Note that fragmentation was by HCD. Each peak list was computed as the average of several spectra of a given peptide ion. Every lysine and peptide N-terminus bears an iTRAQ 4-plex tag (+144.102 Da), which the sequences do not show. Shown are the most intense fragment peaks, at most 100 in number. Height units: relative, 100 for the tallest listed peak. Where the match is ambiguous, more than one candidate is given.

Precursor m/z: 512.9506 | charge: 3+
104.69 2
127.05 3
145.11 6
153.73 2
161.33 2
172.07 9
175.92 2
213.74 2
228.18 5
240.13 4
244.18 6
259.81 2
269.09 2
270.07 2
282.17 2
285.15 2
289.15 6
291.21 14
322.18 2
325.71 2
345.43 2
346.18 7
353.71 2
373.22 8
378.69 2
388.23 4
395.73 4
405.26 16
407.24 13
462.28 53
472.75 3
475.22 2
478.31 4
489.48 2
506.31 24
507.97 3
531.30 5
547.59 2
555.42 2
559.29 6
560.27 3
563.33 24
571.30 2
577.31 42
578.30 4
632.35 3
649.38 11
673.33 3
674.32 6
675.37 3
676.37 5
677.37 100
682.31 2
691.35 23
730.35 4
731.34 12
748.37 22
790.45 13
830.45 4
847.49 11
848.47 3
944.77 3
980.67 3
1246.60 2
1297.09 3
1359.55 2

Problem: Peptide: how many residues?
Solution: The peptide has 12 residues.

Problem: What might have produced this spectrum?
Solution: VYVGNLGNNGNK (99%)

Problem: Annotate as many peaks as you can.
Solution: y1 at 291.21; y2 at 405.26; y3 at 462.28; b1 at 244.18; b2 at 407.24; b3 at 506.31; b4 at 563.33; b5 at 677.37; b6 at 790.45; b7 at 847.49; y2-NH3 at 388.23; y4-NH3 at 559.29; y5-NH3 at 673.33; y6-NH3 at 730.35; b7-NH3 at 830.45; a3 at 478.31; a5 at 649.38; internal-GN at 172.07; internal-GNL at 285.15; tag ion at 145.11

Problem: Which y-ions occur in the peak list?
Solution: y1, y2 and y3.